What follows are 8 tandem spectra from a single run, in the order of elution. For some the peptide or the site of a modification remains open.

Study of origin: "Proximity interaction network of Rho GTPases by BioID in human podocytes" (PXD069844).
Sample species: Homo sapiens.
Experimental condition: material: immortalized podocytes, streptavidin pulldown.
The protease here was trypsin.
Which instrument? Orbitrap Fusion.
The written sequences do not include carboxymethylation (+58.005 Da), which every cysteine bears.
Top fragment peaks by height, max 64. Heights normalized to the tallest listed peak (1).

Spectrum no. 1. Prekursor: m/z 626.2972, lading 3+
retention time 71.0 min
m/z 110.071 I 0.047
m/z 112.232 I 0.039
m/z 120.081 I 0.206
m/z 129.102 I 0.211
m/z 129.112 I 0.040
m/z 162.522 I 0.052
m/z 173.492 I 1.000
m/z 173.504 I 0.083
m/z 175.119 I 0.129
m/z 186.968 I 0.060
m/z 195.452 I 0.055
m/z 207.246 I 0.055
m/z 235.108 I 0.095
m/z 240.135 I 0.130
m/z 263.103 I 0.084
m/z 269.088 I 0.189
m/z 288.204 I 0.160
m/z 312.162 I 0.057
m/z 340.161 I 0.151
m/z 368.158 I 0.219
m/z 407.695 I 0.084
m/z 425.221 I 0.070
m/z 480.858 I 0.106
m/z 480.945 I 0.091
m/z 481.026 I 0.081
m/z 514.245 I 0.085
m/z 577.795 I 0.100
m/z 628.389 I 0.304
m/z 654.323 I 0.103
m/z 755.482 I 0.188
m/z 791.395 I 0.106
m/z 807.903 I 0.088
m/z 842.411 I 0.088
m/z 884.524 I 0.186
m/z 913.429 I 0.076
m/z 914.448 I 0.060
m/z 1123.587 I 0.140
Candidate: FDTTCKPLASTTQYSR
Match probability: 90%
Could also be: -
Bonds covered: 7 of 15
Protein's organism: Homo sapiens
Measured neutral mass: 1875.870 Da
Peak labels:
175.119,y1
425.221,y3
654.323,y5
842.411,y7
913.429,y8
1123.587,y10
807.903,y14++
263.103,b2
235.108,a2
120.081,Imm-F

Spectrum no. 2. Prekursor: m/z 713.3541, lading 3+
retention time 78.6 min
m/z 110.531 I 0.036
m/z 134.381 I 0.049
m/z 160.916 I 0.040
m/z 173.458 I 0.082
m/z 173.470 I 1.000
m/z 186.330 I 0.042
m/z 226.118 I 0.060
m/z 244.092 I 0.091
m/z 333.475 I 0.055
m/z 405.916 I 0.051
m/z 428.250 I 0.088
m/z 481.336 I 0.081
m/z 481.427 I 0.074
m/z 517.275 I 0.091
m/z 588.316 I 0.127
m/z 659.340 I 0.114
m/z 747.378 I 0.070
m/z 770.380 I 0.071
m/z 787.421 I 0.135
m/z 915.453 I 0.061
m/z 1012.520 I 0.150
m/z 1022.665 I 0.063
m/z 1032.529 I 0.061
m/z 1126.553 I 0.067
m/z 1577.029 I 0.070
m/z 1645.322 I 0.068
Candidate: ENLPVSSDGNLPQQAASAPSR
Match probability: 90%
Could also be: -
Bonds covered: 7 of 20
Protein's organism: Homo sapiens
Measured neutral mass: 2137.040 Da
Peak labels:
517.275,y5
588.316,y6
659.340,y7
787.421,y8
915.453,y9
1012.520,y10
244.092,b2
1126.553,b11
770.380,y8-NH3

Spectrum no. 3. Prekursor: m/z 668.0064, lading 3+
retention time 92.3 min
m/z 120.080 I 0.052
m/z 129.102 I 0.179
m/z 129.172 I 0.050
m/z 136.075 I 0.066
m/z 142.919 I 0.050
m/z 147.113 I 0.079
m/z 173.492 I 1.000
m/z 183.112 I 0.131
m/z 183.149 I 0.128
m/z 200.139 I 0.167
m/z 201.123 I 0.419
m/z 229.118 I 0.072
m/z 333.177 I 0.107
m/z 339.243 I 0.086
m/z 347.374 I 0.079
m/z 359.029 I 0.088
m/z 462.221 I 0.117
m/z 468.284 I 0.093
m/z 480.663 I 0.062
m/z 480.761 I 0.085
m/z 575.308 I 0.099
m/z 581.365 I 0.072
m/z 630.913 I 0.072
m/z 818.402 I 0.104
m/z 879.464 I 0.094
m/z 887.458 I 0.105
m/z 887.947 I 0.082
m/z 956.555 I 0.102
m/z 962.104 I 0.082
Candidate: EVPIKEIVEM(+15.99)NEIEEGK
Match probability: 90%
Could also be: -
Bonds covered: 6 of 16
Protein's organism: Homo sapiens
Measured neutral mass: 2000.997 Da
Peak labels:
147.113,y1
333.177,y3
462.221,y4
575.308,y5
818.402,y7
887.458,y15++
229.118,b2
129.102,y1-H2O
201.123,a2
468.284,internal PIKE
581.365,internal PIKEI

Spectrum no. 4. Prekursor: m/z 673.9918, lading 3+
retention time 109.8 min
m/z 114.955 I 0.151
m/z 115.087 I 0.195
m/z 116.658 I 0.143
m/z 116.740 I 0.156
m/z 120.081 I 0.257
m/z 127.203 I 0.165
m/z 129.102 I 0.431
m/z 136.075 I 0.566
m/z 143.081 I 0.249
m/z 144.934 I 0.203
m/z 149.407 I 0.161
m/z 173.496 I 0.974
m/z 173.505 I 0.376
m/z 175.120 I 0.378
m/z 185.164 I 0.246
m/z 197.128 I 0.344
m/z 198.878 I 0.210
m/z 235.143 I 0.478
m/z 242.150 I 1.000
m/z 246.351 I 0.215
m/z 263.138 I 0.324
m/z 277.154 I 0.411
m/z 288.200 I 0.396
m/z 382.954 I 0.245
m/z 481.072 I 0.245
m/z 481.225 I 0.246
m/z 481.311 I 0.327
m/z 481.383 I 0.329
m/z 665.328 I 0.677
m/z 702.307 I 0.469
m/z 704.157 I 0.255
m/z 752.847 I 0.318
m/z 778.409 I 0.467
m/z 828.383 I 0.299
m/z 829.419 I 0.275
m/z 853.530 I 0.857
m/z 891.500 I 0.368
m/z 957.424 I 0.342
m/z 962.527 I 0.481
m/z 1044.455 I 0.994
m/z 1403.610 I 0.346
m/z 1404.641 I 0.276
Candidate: AAVLYVMDLSEQCGHGLR
Match probability: 90%
Could also be: -
Bonds covered: 8 of 17
Protein's organism: Homo sapiens
Measured neutral mass: 2018.954 Da
Peak labels:
175.120,y1
288.200,y2
828.383,y7
957.424,y8
1044.455,y9
1403.610,y12
702.307,y12++
143.081,b2
242.150,b3
115.087,a2
136.075,Imm-Y

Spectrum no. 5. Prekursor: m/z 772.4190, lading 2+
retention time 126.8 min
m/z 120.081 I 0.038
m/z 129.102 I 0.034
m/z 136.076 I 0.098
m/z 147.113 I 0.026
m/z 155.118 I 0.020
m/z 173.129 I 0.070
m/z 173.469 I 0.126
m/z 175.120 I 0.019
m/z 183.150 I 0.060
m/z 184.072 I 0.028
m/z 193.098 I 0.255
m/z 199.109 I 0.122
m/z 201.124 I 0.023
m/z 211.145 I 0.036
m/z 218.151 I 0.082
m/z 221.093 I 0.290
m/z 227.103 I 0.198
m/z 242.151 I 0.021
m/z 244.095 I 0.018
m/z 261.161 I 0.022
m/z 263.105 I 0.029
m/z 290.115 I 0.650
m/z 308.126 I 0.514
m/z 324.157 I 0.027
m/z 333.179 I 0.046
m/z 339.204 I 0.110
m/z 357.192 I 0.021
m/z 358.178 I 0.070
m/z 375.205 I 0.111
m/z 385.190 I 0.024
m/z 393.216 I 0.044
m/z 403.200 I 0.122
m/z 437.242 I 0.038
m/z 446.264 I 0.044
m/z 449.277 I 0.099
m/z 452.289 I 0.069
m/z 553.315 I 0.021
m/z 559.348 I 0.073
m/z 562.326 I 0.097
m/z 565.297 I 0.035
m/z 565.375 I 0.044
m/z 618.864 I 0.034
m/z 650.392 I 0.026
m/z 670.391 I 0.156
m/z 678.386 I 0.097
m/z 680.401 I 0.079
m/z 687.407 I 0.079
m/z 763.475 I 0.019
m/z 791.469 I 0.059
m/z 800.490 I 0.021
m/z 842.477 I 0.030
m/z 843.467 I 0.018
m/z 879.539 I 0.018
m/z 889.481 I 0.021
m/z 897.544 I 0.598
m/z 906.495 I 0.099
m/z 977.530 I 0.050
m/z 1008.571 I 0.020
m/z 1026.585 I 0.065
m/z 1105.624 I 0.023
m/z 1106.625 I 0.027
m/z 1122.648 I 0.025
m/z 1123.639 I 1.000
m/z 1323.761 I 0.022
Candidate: TVHLTTWKVGLCK
Match probability: 75%
Could also be: -
Measured neutral mass: 1542.823 Da
Peak labels:
147.113,y1
308.126,y2
201.124,b2
1123.639,b10
562.326,b10++
618.864,b11++
129.102,y1-H2O
1105.624,b10-H2O
1106.625,b10-NH3
553.315,b10-H2O++
173.129,a2

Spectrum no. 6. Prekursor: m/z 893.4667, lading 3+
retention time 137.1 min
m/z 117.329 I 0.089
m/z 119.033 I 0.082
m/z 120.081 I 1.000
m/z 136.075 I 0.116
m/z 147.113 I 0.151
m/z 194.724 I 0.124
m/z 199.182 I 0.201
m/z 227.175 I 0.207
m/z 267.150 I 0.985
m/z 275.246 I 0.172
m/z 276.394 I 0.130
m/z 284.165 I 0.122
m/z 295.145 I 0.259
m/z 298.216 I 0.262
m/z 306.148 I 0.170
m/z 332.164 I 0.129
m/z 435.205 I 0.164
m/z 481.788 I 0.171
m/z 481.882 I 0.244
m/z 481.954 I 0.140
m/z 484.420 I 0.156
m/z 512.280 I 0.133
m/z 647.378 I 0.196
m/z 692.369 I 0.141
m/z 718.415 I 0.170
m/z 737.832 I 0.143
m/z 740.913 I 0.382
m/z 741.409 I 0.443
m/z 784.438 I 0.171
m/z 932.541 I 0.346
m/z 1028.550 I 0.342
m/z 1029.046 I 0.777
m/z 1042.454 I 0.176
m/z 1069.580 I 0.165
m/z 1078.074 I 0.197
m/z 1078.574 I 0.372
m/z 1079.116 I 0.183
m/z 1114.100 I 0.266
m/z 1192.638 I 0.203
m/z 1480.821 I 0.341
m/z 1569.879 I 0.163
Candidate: FFGTAVTCLLSPHSQVLTAATQSLK
Match probability: 90%
Could also be: -
Bonds covered: 9 of 24
Protein's organism: Homo sapiens
Measured neutral mass: 2677.378 Da
Peak labels:
147.113,y1
647.378,y6
718.415,y7
932.541,y9
1480.821,y14
740.913,y14++
784.438,y15++
1028.550,y19++
1078.074,y20++
1192.638,y23++
295.145,b2
1069.580,y20-NH3++
435.205,b4-H2O
267.150,a2
199.182,internal LL-CO
227.175,internal LL
306.148,internal FGT
120.081,Imm-F
741.409,y14++ isotope
1029.046,y19++ isotope
1078.574,y20++ isotope

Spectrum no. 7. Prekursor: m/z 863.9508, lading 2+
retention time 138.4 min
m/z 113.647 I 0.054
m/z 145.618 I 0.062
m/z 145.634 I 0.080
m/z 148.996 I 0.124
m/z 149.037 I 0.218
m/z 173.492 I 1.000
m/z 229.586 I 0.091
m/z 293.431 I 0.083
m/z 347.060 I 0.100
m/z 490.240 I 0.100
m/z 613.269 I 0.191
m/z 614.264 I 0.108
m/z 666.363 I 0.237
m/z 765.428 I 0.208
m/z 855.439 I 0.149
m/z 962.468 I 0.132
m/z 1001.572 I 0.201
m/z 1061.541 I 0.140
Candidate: (-17.03)-QLLNCLHVVTLYNR
Match probability: 90%
Could also be: -
Bonds covered: 4 of 13
Protein's organism: Homo sapiens
Measured neutral mass: 1725.887 Da
Peak labels:
666.363,y5
765.428,y6
1001.572,y8
613.269,b5
962.468,b8
1061.541,b9
855.439,parent-NH3++

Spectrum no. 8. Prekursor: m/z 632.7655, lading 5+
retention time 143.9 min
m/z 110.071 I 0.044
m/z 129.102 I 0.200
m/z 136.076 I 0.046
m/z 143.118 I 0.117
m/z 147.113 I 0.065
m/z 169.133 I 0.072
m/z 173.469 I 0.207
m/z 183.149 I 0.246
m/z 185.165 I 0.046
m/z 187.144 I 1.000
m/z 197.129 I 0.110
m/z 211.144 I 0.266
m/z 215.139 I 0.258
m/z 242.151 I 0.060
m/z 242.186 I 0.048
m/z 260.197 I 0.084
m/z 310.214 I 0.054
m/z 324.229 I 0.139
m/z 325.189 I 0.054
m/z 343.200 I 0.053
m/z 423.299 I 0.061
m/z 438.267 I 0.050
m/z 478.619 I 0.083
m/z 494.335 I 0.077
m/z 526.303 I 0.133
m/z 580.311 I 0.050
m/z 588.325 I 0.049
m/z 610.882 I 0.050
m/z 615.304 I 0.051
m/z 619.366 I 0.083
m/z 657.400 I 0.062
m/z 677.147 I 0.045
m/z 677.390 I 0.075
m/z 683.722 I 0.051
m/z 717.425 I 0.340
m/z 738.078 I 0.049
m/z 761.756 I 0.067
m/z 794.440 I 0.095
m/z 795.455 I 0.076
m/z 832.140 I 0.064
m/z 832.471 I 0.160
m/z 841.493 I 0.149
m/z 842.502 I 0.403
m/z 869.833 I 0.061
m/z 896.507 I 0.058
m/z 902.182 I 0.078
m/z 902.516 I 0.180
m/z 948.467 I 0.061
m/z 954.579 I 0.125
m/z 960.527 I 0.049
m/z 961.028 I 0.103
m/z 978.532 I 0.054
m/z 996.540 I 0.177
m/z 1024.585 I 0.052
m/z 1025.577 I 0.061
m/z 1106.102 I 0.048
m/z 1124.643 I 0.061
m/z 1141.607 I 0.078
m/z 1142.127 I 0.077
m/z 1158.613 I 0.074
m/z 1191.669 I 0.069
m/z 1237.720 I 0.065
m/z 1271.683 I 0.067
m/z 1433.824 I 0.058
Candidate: TLAGLPLLVAYKEDEIPVLKDELIHELK
Match probability: 99%
Could also be: -
Bonds covered: 17 of 27
Protein's organism: Homo sapiens
Measured neutral mass: 3158.791 Da
Peak labels:
147.113,y1
260.197,y2
526.303,y4
996.540,y8
1124.643,y9
1237.720,y10
619.366,y10++
1433.824,y12
717.425,y12++
478.619,y12+++
960.527,y16++
1024.585,y17++
1106.102,y18++
1141.607,y19++
794.440,y20+++
832.140,y21+++
869.833,y22+++
902.182,y23+++
215.139,b2
343.200,b4
129.102,y1-H2O
242.186,y2-H2O
978.532,y8-H2O
197.129,b2-H2O
325.189,b4-H2O
438.267,b5-H2O
187.144,a2
183.149,internal LP-CO
211.144,internal LP
242.151,internal LAG
310.214,internal IPV
324.229,internal LPL
423.299,internal PLLV
494.335,internal PLLVA
657.400,internal PLLVAY
110.071,Imm-H
136.076,Imm-Y
832.471,y21+++ isotope
902.516,y23+++ isotope
961.028,y16++ isotope